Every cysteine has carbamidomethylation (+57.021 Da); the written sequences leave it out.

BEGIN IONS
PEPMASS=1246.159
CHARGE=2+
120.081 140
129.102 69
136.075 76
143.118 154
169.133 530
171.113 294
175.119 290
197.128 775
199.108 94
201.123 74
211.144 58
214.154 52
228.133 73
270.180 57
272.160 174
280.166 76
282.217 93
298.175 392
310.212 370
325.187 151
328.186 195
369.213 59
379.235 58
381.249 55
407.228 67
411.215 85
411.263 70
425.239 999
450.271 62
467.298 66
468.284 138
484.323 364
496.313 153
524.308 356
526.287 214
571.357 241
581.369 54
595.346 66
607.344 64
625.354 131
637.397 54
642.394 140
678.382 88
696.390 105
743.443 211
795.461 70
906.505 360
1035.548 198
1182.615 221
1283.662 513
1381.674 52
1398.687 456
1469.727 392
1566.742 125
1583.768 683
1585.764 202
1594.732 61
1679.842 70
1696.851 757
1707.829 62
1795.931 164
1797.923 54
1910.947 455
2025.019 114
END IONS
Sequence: AVTPVIDVINADTFEYTASPLVR - confident, 99%
Elemental formula: C113H179N27O36
Intensity explained: 85%
Bond coverage: 19 of 22
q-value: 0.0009
Matched peaks:
imm(F) 120.081
imm(Y) 136.075
a2+ 143.118
internal-PV-CO 169.133
b2+ 171.113
y1+ 175.119
internal-PV 197.128
internal-TP 199.108
internal-VT 201.123
internal-PL 211.144
internal-IN 228.133
b3+ 272.160
internal-VTP-H2O 280.166
internal-VTP 298.175
internal-PVI 310.212
internal-VID 328.186
b4+ 369.213
internal-TPVI 411.263
internal-PVID 425.239
b5-H2O+ 450.271
y4-NH3+ 467.298
b5+ 468.284
y4+ 484.323
internal-PVIDV 524.308
y5+ 571.357
b6+ 581.369
y6+ 642.394
b7-H2O+ 678.382
b7+ 696.390
y7+ 743.443
b8+ 795.461
y8+ 906.505
y9+ 1035.548
y10+ 1182.615
y11+ 1283.662
y12-NH3+ 1381.674
y12+ 1398.687
y13+ 1469.727
y14-NH3+ 1566.742
y14+ 1583.768
y15+ 1696.851
y16+ 1795.931
y17+ 1910.947

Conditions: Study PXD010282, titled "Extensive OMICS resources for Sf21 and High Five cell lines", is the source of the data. Organisms in this study: Spodoptera frugiperda and Trichoplusia ni. Sample details: strain: Sf21; material: cells; extract: tryptic peptides, high pH reversed-phase prefractionated; method: MaxQuant Andromeda peak list, HCD FTMS. The protease here was trypsin. Fragment m/z values are singly charged equivalents where a charge could be assigned, and as recorded otherwise.